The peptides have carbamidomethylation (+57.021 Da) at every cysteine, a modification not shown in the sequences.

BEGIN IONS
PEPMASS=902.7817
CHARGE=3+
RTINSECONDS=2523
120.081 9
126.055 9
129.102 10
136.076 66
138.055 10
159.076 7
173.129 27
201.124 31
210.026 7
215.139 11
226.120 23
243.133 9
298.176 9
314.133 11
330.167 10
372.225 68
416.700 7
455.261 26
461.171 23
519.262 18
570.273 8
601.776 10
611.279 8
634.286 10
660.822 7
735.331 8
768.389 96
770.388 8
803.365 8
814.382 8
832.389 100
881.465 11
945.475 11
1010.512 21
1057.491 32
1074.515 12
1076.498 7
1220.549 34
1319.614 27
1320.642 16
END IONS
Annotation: y3 (372.225), y4 (519.262), y5 (634.286), y6 (735.331), y7 (832.389), y7++ (416.700), y8 (945.475), y9 (1074.515), b2 (159.076), b11 (1057.491), b12 (1220.549), b13 (1319.614), y1-H2O (129.102), y4-CH4SO (455.261), y7-CH4SO (768.389), y7-H2O (814.382), y9-CH4SO (1010.512), b12-H2O++ (601.776), LS-CO internal (173.129), LS internal (201.124), TL internal (215.139), PQ internal (226.120), IE internal (243.133), PTD internal (314.133), SIE internal (330.167), PTDM(ox) internal (461.171), imm(Y) (136.076)
Leading candidate: GTLSTTGHSTNYVLSIELPTDM(ox)PQK (0.90)
Mods: oxidation on M22; Monoisotopic mass: 2705.3218 Da; Precursor error: +0.5 ppm; Backbone bonds with an ion: 11 of 24; Source protein: Dynein axonemal heavy chain 3 (DNAH3, Q8TD57); Protein's organism: Homo sapiens; Observed mass: 2705.323 Da; Order not fixed by the main ion series: G1-T2, L3-N11, L14-I16, P23-K25

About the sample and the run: Source organism: Homo sapiens. Sample conditions: material: ejaculated spermatozoa. Enzymatic digestion was performed using trypsin. Ions fragmented via HCD.